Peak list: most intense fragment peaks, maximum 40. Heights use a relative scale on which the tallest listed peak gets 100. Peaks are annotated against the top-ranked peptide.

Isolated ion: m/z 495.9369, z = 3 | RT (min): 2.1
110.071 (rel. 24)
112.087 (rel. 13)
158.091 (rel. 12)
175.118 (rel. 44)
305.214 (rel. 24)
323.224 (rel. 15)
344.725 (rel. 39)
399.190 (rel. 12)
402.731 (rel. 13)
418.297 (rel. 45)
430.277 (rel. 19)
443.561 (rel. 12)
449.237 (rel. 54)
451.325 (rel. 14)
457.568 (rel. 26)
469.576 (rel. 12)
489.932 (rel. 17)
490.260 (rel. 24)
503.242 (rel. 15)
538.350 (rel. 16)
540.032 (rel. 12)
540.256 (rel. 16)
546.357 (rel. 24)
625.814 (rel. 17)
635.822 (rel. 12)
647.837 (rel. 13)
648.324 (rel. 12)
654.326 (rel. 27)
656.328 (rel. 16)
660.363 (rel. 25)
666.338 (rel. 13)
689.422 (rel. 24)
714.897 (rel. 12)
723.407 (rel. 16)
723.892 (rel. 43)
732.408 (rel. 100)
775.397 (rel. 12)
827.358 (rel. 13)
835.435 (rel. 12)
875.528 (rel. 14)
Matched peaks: b1 at 418.297, y1 at 175.118, whole tag at 305.214, b2 at 546.357, immonium H at 110.071, prec-NH3(3+) at 490.260, prec-H2O(3+) at 489.932, immonium R-NH3 at 112.087, b8-NH3(2+) at 647.837, y6 at 827.358, y1-NH3 at 158.091
Suggested sequence: [TMTpro]-LQLEEEQHR
P(correct): 0.98
Alternative assignments: none
Calculated mass: 1484.7908 Da | Mass error: -1.3 ppm | Explained intensity: 29% | Backbone bonds with an ion: 4 of 8 | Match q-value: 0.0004 | From protein: Periplakin (PPL, O60437) | Location: 1464-1472 | Species: Homo sapiens | Neutral mass: 1484.789 Da | Stretches of unproven order: E4-H8

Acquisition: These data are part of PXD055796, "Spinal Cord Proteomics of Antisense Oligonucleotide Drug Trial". Species: Homo sapiens. Sample conditions: run type: fraction series; material: spinal cord tissue; extract: high-pH reversed-phase peptide fraction; fraction: 49. The proteins had been digested by trypsin. MS2 spectra: HCD, acquired on Orbitrap Astral.